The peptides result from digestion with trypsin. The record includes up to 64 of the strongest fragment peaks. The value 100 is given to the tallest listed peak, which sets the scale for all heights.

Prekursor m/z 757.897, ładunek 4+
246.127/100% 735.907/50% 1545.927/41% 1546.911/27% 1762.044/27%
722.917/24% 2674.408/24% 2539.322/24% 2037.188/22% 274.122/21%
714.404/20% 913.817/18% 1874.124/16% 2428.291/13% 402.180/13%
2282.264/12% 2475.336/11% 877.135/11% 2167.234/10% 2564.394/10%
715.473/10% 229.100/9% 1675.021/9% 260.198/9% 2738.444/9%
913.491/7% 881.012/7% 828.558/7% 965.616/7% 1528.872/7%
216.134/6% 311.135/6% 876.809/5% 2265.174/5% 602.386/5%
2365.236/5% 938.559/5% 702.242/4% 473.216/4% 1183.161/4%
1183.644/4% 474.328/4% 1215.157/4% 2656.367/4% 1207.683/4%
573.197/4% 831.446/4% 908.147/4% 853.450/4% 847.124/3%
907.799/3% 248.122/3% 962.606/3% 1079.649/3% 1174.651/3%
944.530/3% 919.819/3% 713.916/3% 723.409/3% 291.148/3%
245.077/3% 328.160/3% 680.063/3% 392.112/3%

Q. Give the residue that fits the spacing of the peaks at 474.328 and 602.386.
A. Subtraction gives 128.058, which matches the residue mass of glutamine (Q) (128.059).

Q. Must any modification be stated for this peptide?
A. Yes, it has carbamidomethylation on C1 and oxidation on M6.

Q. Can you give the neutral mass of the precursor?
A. 3027.559 Da, obtained as 4 × (m/z − 1.00728).

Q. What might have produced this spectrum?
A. C[+57.0215]IQAQM[+15.9949]DEYLSKPLQQNHLIQTILK [almost certain]

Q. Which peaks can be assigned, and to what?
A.
m/z 216.134: int. SK
m/z 245.077: int. DE
m/z 246.127: a2
m/z 260.198: y2
m/z 274.122: b2
m/z 328.160: int. QAQ
m/z 392.112: int. M[+15.9949]DE
m/z 402.180: b3
m/z 473.216: b4
m/z 474.328: y4
m/z 602.386: y5
m/z 715.473: y6
m/z 828.558: y7
m/z 881.012: y15++
m/z 965.616: y8
m/z 1079.649: y9
m/z 1528.872: y13-NH3
m/z 1545.927: y13
m/z 1874.124: y16
m/z 2037.188: y17
m/z 2428.291: y20
m/z 2539.322: y21-NH3
m/z 2738.444: y23-NH3